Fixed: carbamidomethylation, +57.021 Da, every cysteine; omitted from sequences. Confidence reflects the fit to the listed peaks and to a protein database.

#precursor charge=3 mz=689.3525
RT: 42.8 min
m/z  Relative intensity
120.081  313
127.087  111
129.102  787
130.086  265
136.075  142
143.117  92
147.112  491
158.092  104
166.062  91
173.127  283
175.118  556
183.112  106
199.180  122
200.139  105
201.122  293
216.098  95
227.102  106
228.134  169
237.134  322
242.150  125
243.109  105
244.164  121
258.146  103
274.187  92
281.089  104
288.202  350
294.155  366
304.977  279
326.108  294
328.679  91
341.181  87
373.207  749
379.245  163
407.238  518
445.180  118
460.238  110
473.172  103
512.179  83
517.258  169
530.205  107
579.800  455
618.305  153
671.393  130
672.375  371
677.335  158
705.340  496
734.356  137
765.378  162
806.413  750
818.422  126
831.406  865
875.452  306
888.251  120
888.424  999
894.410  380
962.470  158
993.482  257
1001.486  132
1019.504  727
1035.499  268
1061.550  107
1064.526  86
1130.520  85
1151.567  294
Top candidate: VHGLPSTNLQGSGLSTGSPEK
Est. probability: 0.99
Calculated monoisotopic mass: 2065.0440 Da
Cleavages seen: 14 of 20
Measured neutral mass: 2065.036 Da
Stretches of unproven order: V1-H2, P5-N8, L9-Q10, P19-E20
What each peak is: y1 at 147.112, y3 at 373.207, y4 at 460.238, y5 at 517.258, y6 at 618.305, y7 at 705.340, y8 at 818.422, y9 at 875.452, y10 at 962.470, y11 at 1019.504, b2 at 237.134, b3 at 294.155, b4 at 407.238, b8 at 806.413, y1-H2O at 129.102, y1-NH3 at 130.086, y2-H2O at 258.146, y11-H2O at 1001.486, y12-NH3 at 1130.520, a4 at 379.245

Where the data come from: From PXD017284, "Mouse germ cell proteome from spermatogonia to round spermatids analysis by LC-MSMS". Sample species: Mus musculus. enzyme=trypsin. Tandem mass spectra were obtained on Q Exactive HF by means of HCD fragmentation.